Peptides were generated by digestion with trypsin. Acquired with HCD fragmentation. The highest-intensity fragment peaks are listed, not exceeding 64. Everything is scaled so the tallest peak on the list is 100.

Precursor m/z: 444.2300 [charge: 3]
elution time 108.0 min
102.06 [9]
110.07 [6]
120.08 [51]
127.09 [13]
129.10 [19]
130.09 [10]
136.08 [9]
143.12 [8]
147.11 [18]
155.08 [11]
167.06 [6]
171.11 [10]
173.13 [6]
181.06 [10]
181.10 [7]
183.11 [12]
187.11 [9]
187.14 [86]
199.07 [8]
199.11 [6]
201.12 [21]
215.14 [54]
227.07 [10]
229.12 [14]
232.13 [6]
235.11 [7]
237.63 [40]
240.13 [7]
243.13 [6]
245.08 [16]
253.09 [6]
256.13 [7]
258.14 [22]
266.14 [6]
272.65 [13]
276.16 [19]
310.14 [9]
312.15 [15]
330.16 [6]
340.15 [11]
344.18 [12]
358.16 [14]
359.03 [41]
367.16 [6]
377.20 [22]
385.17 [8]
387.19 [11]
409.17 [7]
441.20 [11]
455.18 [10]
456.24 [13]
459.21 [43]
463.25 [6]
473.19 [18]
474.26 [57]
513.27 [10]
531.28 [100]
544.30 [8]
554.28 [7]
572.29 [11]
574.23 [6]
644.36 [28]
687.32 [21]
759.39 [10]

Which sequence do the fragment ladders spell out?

Converting the precursor at m/z 444.2300 (3+) to neutral mass gives 1329.668 Da.

The y series is read from the C-terminus and starts from water plus a proton (19.018):
y1 147.11: +128.09 = K
y2 276.16: +129.05 = E
y3 377.20: +101.04 = T
y4 474.26: +97.06 = P
y5 531.28: +57.02 = G
y6 644.36: +113.08 = L/I
y7 759.39: +115.03 = D
MH+ minus the last y ion: 571.29 = a gap, left open

From a start of one proton (1.007), the b ions read from the N-terminal end:
b2 215.14: +214.13 = a mass that would fit L/I + T
b3 344.18: +129.04 = E
b4 459.21: +115.03 = D
b5 572.29: +113.08 = L/I
b6 687.32: +115.03 = D

Putting the steps together: [214.13]EDLDLGPTEK. This is not a full sequence. Any L could be I.

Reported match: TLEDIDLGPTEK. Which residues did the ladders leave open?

TL weighs 214.132, for the gap of 214.13.
Peptide mass: 1329.666 Da (calculated).

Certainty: confident, 99%
Marked peaks: 531.28 is y5, 187.14 is a2, 474.26 is y4, 215.14 is b2, 459.21 is b4, 237.63 is y4^2, 644.36 is y6, 377.20 is y3, 258.14 is y2-H2O, 687.32 is b6, 129.10 is y1-H2O, 276.16 is y2, 147.11 is y1, 473.19 is EDID internal, 245.08 is ED internal, 229.12 is y4-NH3^2, 358.16 is LED internal, 127.09 is GP-CO internal, 456.24 is y4-H2O, 344.18 is b3, 572.29 is b5, 340.15 is LED-H2O internal, 441.20 is b4-H2O, 155.08 is GP internal, 130.09 is y1-NH3, 227.07 is ED-H2O internal, 171.11 is LG internal, 759.39 is y7, 513.27 is y5-H2O, 102.06 is immonium E, 544.30 is a5, 143.12 is LG-CO internal, 385.17 is GPTE internal, 181.10 is PT-H2O internal, 554.28 is b5-H2O, 256.13 is GPT internal, 266.14 is y5^2, 243.13 is LE internal, 199.11 is PT internal